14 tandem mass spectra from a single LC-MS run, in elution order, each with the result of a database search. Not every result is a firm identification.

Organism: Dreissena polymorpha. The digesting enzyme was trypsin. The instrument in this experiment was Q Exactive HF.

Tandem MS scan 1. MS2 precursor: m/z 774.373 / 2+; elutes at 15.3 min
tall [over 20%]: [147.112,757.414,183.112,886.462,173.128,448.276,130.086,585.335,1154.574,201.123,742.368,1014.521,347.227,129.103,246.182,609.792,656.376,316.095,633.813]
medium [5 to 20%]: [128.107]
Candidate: VTEGM(ox)QQ(deam)TAHTTVK
Est. probability: 0.95
Modified residues: oxidation on M5 and deamidation on Q7
Chemical formula: C63H106N18O25S
Protein: Vitellogenin domain-containing protein (DPMN_192633, A0A9D4BFA6)
Assignments: {"129.103": "y1-H2O+", "130.086": "y1-NH3+", "147.112": "y1+", "173.128": "a2+", "183.112": "b2-H2O+", "201.123": "b2+", "246.182": "y2+", "347.227": "y3+", "448.276": "y4+", "585.335": "y5+", "609.792": "y11++", "656.376": "y6+", "742.368": "parent-CH4SO++", "757.414": "y7+", "886.462": "y8+", "1014.521": "y9+", "1154.574": "y11-CH4SO+"}

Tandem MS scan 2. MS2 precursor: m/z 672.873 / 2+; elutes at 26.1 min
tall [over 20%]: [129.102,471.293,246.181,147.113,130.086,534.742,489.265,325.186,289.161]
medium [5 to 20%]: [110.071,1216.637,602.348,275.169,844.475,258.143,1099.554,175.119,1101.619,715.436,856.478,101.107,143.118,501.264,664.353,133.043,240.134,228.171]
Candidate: KGEK(cm)EIIGADVK
Est. probability: 0.65
Other possibilities: other 0.35
Assignments: {"101.107": "a1+", "129.102": "y1-H2O+", "130.086": "y1-NH3+", "147.113": "y1+", "228.171": "y2-H2O+", "246.181": "y2+", "489.265": "y5+", "501.264": "b4+", "602.348": "y6+", "664.353": "parent-NH3++", "715.436": "y7+", "844.475": "y8+", "856.478": "b7+", "1099.554": "b10+", "1216.637": "y11+"}

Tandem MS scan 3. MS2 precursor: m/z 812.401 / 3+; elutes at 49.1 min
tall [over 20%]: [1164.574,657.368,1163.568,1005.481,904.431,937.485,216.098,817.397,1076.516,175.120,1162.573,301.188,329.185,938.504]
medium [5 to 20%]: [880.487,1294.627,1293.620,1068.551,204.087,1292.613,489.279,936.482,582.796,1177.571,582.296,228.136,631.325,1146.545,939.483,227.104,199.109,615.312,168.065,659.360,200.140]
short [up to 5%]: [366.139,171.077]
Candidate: KPLDQQGLGMSTTATSC(cam)PASNLR via the M+2 peak
Est. probability: 0.90
Modified residues: carbamidomethylation on C17
Chemical formula: C99H169N31O36S2
Protein: F5/8 type C domain-containing protein (DPMN_003957, A0A9D4MPW6)
Assignments: {"175.120": "y1+", "200.140": "int NL-CO", "228.136": "int NL", "329.185": "y6++", "489.279": "y4+", "657.368": "y6+", "817.397": "y7+", "880.487": "b8+", "904.431": "y8+", "1005.481": "y9+", "1068.551": "b10+", "1076.516": "y10+", "1177.571": "y11+"}

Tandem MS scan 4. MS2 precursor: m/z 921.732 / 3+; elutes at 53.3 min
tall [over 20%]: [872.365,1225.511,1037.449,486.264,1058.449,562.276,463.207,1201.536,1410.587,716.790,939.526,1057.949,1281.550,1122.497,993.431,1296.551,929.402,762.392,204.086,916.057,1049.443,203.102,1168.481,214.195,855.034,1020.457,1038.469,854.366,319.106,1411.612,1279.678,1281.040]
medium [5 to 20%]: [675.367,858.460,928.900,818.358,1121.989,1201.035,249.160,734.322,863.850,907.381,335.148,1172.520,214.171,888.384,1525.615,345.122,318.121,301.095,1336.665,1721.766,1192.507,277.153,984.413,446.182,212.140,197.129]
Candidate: TTC(cam)GTKEEIPVDNAGMDC(cam)SIVQC(cam)R with a sodium ion in place of a proton (+21.982 Da); the site is not settled
Est. probability: 0.90
Protein: Uncharacterized protein (DPMN_108189, A0A9D4QKP6)
Assignments: {"197.129": "int PV", "203.102": "b2+", "301.095": "int TC(cam)G-H2O", "318.121": "y2-NH3+", "319.106": "int TC(cam)G", "335.148": "y2+", "345.122": "b3-H2O+", "446.182": "y3-NH3+", "463.207": "y3+", "562.276": "y4+", "675.367": "y5+", "734.322": "b13++", "762.392": "y6+", "854.366": "y22+++", "863.850": "y15-NH3++", "872.365": "y15++", "907.381": "b8+", "916.057": "parent-NH3+++", "928.900": "y16++", "984.413": "y17-H2O++", "993.431": "y17++", "1020.457": "b9+", "1037.449": "y8+", "1049.443": "y18-NH3++", "1057.949": "y18++", "1058.449": "y18++ iso1", "1121.989": "y19++", "1122.497": "y19++ iso1", "1168.481": "y9+", "1172.520": "y20++", "1192.507": "y21-NH3++", "1201.035": "y21++", "1225.511": "y10+", "1281.040": "y22++", "1281.550": "y22++ iso1", "1296.551": "y11+", "1410.587": "y12+"}

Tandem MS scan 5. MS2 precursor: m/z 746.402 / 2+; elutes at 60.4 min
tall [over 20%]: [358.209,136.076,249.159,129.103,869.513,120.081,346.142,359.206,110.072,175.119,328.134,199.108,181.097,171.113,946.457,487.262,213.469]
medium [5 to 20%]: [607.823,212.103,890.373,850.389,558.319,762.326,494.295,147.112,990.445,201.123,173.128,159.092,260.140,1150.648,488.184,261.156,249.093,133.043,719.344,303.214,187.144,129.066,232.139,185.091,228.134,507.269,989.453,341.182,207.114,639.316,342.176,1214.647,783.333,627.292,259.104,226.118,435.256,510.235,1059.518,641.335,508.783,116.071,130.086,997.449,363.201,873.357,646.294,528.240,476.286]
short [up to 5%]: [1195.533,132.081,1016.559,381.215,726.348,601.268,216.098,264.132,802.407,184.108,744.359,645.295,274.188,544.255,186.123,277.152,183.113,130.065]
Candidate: YIPTM(ox)PTISIPNK via the M+1 peak
Est. probability: 0.99
Modified residues: oxidation on M5
Chemical formula: C68H111N15O20S
Protein: VWFD domain-containing protein (DPMN_085264, A0A9D3YFR2)
Assignments: {"129.103": "y1-H2O+", "130.086": "y1-NH3+", "136.076": "immonium Y", "147.112": "y1+", "249.159": "a2+", "261.156": "y2+", "277.152": "b2+", "328.134": "int PTM(ox)-H2O", "341.182": "y3-NH3+", "346.142": "int PTM(ox)", "358.209": "y3+", "435.256": "y8++", "508.783": "y9++", "558.319": "y5+", "607.823": "y11++", "719.344": "b6+", "869.513": "y8+", "1016.559": "y9+", "1150.648": "y11-CH4SO+", "1214.647": "y11+"}

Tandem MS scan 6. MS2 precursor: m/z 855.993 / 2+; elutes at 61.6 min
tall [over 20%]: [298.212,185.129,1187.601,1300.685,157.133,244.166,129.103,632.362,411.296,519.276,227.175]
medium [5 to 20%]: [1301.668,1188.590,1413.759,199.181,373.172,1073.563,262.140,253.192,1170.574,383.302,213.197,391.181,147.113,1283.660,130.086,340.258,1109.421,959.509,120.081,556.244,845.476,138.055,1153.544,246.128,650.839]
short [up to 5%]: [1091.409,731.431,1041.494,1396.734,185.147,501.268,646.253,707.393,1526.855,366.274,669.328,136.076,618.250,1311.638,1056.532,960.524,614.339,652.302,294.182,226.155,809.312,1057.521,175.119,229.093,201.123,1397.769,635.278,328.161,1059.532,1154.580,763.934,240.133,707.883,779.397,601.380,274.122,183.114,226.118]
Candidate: ALLLLNNNNVLKEDK
Est. probability: 0.75
Other possibilities: other 0.25
Assignments: {"129.103": "y1-H2O+", "130.086": "y1-NH3+", "147.113": "y1+", "157.133": "a2+", "185.129": "b2+", "199.181": "int LL-CO", "227.175": "int LL", "229.093": "int NN", "262.140": "y2+", "298.212": "b3+", "328.161": "int NNV", "340.258": "int LLL", "373.172": "y3-H2O+", "383.302": "a4+", "391.181": "y3+", "411.296": "b4+", "501.268": "y4-H2O+", "519.276": "y4+", "632.362": "y5+", "707.393": "y12++", "731.431": "y6+", "763.934": "y13++", "845.476": "y7+", "959.509": "y8+", "1056.532": "y9-NH3+", "1073.563": "y9+", "1170.574": "y10-NH3+", "1187.601": "y10+", "1283.660": "y11-NH3+", "1300.685": "y11+", "1396.734": "y12-NH3+", "1413.759": "y12+", "1526.855": "y13+"}

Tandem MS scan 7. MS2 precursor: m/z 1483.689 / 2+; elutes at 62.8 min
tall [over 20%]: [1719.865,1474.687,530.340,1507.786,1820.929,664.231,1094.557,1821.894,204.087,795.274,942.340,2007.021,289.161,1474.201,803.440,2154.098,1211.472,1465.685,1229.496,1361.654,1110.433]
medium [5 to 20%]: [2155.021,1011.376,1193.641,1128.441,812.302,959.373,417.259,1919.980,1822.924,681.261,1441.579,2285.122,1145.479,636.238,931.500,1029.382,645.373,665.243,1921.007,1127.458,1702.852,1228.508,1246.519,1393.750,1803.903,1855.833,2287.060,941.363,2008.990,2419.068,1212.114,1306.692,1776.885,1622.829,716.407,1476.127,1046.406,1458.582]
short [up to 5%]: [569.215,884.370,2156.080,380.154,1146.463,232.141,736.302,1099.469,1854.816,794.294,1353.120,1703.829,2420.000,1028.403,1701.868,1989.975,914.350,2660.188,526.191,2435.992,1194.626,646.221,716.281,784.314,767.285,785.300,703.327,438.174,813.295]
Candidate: QDGGGEHMFSVTPDNSLVYQSADLKGGR via the M+1 peak
Est. probability: 0.99
Modified residues: none
Chemical formula: C125H193N37O45S
Protein: Uncharacterized protein (DPMN_108189, A0A9D4QKP6)
Assignments: {"232.141": "y2+", "289.161": "y3+", "417.259": "y4+", "526.191": "b6-H2O+", "530.340": "y5+", "645.373": "y6+", "664.231": "b7-NH3+", "681.261": "b7+", "716.407": "y7+", "794.294": "b8-H2O+", "795.274": "b8-NH3+", "803.440": "y8+", "812.302": "b8+", "931.500": "y9+", "941.363": "b9-H2O+", "942.340": "b9-NH3+", "959.373": "b9+", "1028.403": "b10-H2O+", "1029.382": "b10-NH3+", "1046.406": "b10+", "1094.557": "y10+", "1127.458": "b11-H2O+", "1128.441": "b11-NH3+", "1145.479": "b11+", "1193.641": "y11+", "1228.508": "b12-H2O+", "1229.496": "b12-NH3+", "1246.519": "b12+", "1306.692": "y12+", "1353.120": "y26-NH3++", "1361.654": "y26++", "1393.750": "y13+", "1441.579": "b14-NH3+", "1458.582": "b14+", "1474.201": "parent-H2O++", "1474.687": "parent-NH3++", "1507.786": "y14+", "1622.829": "y15+", "1701.868": "y16-H2O+", "1702.852": "y16-NH3+", "1719.865": "y16+", "1803.903": "y17-NH3+", "1820.929": "y17+", "1854.816": "b18-NH3+", "1855.833": "b18-NH3+ iso1", "1919.980": "y18+", "1989.975": "y19-NH3+", "2007.021": "y19+", "2154.098": "y20+", "2285.122": "y21+", "2660.188": "b25-NH3+"}

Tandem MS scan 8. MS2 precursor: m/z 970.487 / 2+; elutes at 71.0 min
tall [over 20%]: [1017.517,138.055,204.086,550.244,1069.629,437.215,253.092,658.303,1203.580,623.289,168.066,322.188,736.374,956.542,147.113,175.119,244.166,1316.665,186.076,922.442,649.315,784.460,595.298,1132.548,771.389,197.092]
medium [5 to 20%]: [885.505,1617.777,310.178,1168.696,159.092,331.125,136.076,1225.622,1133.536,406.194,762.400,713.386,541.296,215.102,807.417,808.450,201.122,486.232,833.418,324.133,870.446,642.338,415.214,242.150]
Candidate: LAHDWLADPSALVGSSGDK via the M+1 peak
Est. probability: 0.99
Modified residues: none
Chemical formula: C85H131N23O29
Protein: Vinculin (DPMN_012852, A0A9D4N7T8)
Assignments: {"147.113": "y1+", "159.092": "immonium W", "253.092": "int HD", "322.188": "b3+", "324.133": "int AHD", "406.194": "y4+", "437.215": "b4+", "486.232": "int DWLA", "550.244": "y6+", "595.298": "a5+", "623.289": "b5+", "649.315": "y7+", "736.374": "b6+", "762.400": "y8+", "807.417": "b7+", "922.442": "b8+", "1017.517": "y11+", "1132.548": "y12+", "1203.580": "y13+", "1316.665": "y14+", "1617.777": "y16+"}

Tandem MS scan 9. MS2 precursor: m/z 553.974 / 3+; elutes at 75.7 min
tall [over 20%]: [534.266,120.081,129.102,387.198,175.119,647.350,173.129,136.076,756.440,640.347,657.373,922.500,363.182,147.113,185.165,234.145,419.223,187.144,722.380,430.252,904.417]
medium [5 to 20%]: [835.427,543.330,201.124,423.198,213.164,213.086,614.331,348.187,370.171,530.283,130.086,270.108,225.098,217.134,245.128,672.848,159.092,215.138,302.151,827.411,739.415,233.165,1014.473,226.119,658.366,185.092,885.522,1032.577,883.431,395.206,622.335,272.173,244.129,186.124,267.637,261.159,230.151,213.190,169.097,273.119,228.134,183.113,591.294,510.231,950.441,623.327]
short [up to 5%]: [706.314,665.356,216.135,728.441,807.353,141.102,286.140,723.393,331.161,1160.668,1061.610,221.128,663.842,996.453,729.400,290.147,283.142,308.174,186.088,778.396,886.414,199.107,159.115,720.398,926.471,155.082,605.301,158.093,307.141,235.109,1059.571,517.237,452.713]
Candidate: SLLTKLVPTDLDGMR via the M+1 peak
Est. probability: 0.90
Modified residues: none
Chemical formula: C72H127N19O23S
Protein: Uncharacterized protein (DPMN_026950, A0A9D4RET4)
Assignments: {"158.093": "y1-NH3+", "173.129": "a2+", "175.119": "y1+", "183.113": "b2-H2O+", "201.124": "b2+", "272.173": "b5++", "363.182": "y3+", "452.713": "y8++", "591.294": "y5+", "614.331": "y11-NH3++", "706.314": "y6+", "807.353": "y7+", "886.414": "y8-H2O+", "904.417": "y8+"}

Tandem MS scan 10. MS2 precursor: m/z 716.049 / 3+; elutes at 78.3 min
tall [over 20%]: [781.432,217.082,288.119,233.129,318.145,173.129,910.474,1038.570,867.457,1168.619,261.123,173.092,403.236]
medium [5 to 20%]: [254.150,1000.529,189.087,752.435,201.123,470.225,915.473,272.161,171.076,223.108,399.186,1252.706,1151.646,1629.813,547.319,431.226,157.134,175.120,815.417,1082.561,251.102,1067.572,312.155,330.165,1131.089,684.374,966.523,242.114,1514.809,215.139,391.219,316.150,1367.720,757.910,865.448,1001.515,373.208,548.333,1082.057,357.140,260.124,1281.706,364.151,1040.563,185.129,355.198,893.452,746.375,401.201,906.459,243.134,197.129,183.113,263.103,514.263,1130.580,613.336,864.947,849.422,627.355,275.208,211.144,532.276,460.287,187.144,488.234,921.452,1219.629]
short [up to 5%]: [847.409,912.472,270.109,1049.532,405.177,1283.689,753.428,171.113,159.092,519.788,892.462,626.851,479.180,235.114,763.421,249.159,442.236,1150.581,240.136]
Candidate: TASYIESLITTVN(deam)GFSSVKK
Est. probability: 0.90
Modified residues: deamidation on N13
Chemical formula: C96H156N22O33
Protein: Fibrinogen C-terminal domain-containing protein (DPMN_084409, A0A9D3YBR1)
Assignments: {"173.092": "b2+", "242.114": "b3-H2O+", "260.124": "b3+", "275.208": "y2+", "405.177": "b4-H2O+", "752.435": "y7+", "867.457": "y8+", "966.523": "y9+", "1067.572": "y10+", "1168.619": "y11+", "1281.706": "y12+"}

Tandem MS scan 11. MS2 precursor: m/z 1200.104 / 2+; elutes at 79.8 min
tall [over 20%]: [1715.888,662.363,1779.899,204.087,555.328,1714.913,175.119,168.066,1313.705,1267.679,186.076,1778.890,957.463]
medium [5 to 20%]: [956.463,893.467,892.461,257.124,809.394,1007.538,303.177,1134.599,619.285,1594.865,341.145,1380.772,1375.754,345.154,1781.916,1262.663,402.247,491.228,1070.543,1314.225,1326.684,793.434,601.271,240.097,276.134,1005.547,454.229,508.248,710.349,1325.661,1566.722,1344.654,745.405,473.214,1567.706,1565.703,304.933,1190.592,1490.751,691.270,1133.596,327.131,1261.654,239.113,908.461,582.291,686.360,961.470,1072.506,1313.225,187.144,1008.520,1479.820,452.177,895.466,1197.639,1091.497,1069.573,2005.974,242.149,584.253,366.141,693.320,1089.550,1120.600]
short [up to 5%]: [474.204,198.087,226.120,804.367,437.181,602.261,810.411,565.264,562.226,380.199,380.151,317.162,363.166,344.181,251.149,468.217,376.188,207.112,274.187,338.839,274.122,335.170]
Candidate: STMNQEIDVIFLVDSSTSVGKK via the M+1 peak
Est. probability: 0.90
Modified residues: none
Chemical formula: C103H172N26O37S
Protein: Sushi, von Willebrand factor type A, EGF and pentraxin domain-containing protein 1 (DPMN_082738, A0A9D3Y9T2)
Assignments: {"562.226": "b5+", "691.270": "b6+", "793.434": "y8+", "804.367": "b7+", "908.461": "y9+", "1007.538": "y10+", "1120.600": "y11+", "1190.592": "parent-H2O++", "1267.679": "y12+", "1380.772": "y13+", "1479.820": "y14+", "1490.751": "b13+", "1594.865": "y15+"}

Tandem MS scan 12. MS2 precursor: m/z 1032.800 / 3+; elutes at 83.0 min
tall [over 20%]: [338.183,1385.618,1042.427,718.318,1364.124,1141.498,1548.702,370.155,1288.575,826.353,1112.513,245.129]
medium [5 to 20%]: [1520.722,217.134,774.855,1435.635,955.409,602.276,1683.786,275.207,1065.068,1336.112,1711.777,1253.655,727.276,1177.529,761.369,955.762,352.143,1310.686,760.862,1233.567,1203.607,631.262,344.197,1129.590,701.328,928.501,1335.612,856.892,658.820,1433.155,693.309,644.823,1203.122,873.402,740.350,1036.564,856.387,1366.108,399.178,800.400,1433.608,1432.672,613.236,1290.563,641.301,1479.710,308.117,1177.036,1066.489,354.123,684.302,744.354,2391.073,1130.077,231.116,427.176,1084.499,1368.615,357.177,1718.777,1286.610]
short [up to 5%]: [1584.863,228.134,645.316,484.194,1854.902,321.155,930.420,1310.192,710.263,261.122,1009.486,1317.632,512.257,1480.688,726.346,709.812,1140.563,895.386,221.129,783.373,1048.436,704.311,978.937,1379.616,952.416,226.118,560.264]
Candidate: TMHGGFLEGPISEGIYPFVSEVNC(cam)DYR with a sodium ion in place of a proton (+21.982 Da); the site is not settled
Est. probability: 0.90
Protein: Vitellogenin domain-containing protein (DPMN_192633, A0A9D4BFA6)
Assignments: {"217.134": "int PF-CO", "245.129": "int PF", "261.122": "int YP", "321.155": "y2-NH3+", "338.183": "y2+", "344.197": "int PFV", "352.143": "b3-H2O+", "370.155": "b3+", "399.178": "int HGGF", "427.176": "b4+", "484.194": "b5+", "613.236": "y4+", "631.262": "b6+", "684.302": "y11-H2O++", "693.309": "y11++", "710.263": "y5-NH3+", "718.318": "b14++", "726.346": "b7-H2O+", "727.276": "y5+", "744.354": "b7+", "774.855": "b15++", "826.353": "y6+", "856.387": "b16++", "856.892": "b16++ iso1", "873.402": "b8+", "930.420": "b9+", "955.409": "y7+", "978.937": "y16++", "1042.427": "y8+", "1112.513": "y19++", "1140.563": "b11+", "1141.498": "y9+", "1177.036": "y20++", "1177.529": "y20++ iso1", "1233.567": "y21++", "1288.575": "y10+", "1335.612": "y23++", "1336.112": "y23++ iso1", "1364.124": "y24++", "1368.615": "y11-NH3+", "1385.618": "y11+", "1432.672": "y25++", "1435.635": "b14+", "1520.722": "a15+", "1548.702": "b15+", "1683.786": "a16+", "1711.777": "b16+", "1718.777": "y14+"}

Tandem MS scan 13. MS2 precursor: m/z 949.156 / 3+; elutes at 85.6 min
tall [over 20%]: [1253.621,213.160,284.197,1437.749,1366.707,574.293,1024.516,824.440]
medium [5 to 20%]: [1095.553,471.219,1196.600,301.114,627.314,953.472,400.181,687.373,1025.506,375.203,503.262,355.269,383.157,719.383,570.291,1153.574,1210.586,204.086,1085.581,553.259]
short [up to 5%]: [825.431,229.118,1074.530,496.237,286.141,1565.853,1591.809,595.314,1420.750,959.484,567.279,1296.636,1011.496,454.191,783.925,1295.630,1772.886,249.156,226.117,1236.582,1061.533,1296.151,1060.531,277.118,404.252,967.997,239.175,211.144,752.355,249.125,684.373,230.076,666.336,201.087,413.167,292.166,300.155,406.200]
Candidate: LVAVDNAVEYYK(carb)AIGTAAEHIAQAER
Est. probability: 0.90
Modified residues: carbamylation on K12
Chemical formula: C125H197N35O41
Protein: Uncharacterized protein (DPMN_194090, A0A9D3Y3I4)
Assignments: {"201.087": "int AE", "213.160": "b2+", "229.118": "int VE", "230.076": "int DN", "284.197": "b3+", "286.141": "int AVD", "300.155": "int AVE", "301.114": "int DNA", "375.203": "y3+", "400.181": "int AVDN", "503.262": "y4+", "574.293": "y5+", "595.314": "b6-NH3+", "627.314": "y12++", "666.336": "b7-NH3+", "687.373": "y6+", "719.383": "y14++", "824.440": "y7+", "825.431": "b15++", "953.472": "y8+", "959.484": "y17-NH3++", "967.997": "y17++", "1011.496": "b19++", "1024.516": "y9+", "1074.530": "b10+", "1095.553": "y10+", "1196.600": "y11+", "1236.582": "y12-NH3+", "1253.621": "y12+", "1366.707": "y13+", "1437.749": "y14+", "1591.809": "y15-NH3+"}

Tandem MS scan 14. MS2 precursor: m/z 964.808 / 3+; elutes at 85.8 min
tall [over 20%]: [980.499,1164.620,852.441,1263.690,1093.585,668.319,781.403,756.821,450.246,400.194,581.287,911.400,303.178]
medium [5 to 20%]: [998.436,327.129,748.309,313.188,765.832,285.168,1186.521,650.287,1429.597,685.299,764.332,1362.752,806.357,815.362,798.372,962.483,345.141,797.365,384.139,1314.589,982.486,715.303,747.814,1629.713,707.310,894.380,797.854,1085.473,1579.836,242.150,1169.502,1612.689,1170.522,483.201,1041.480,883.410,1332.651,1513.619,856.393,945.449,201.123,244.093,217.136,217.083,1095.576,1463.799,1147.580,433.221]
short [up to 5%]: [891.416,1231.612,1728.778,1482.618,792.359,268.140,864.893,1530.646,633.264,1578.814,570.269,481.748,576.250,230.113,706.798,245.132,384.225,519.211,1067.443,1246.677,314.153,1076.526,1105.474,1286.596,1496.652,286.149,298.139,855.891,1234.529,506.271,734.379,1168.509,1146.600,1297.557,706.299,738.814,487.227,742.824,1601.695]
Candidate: QRN(deam)SYGGFSSTQDTVVALQALSMFGAR
Est. probability: 0.98
Modified residues: deamidation on N3
Chemical formula: C124H194N36O42S
Protein: Alpha-2-macroglobulin (DPMN_107739, A0A9D4K7I7)
Assignments: {"201.123": "int TV", "217.083": "int DT", "230.113": "int TQ", "242.150": "int LQ", "244.093": "int QD", "268.140": "b2-NH3+", "285.168": "b2+", "286.149": "y3-NH3+", "303.178": "y3+", "313.188": "int ALQ", "327.129": "int TQD-H2O", "345.141": "int TQD", "384.225": "int ALQA", "400.194": "b3+", "433.221": "y4-NH3+", "450.246": "y4+", "481.748": "y9-H2O++", "487.227": "b4+", "581.287": "y5+", "633.264": "b5-NH3+", "650.287": "b5+", "668.319": "y6+", "706.299": "b13-H2O++", "706.798": "b13-H2O++ iso1", "707.310": "b6+", "715.303": "b13++", "756.821": "b14-H2O++", "764.332": "b7+", "765.832": "b14++", "781.403": "y7+", "806.357": "b15-H2O++", "815.362": "b15++", "852.441": "y8+", "855.891": "b16-H2O++", "864.893": "b16++", "883.410": "a8+", "891.416": "b17-H2O++", "894.380": "b8-NH3+", "911.400": "b8+", "962.483": "y9-H2O+", "980.499": "y9+", "998.436": "b9+", "1085.473": "b10+", "1093.585": "y10+", "1146.600": "y11-H2O+", "1164.620": "y11+", "1168.509": "b11-H2O+", "1186.521": "b11+", "1263.690": "y12+", "1362.752": "y13+", "1429.597": "b13+", "1463.799": "y14+", "1513.619": "b14-NH3+", "1530.646": "b14+", "1612.689": "b15-NH3+", "1629.713": "b15+", "1728.778": "b16+"}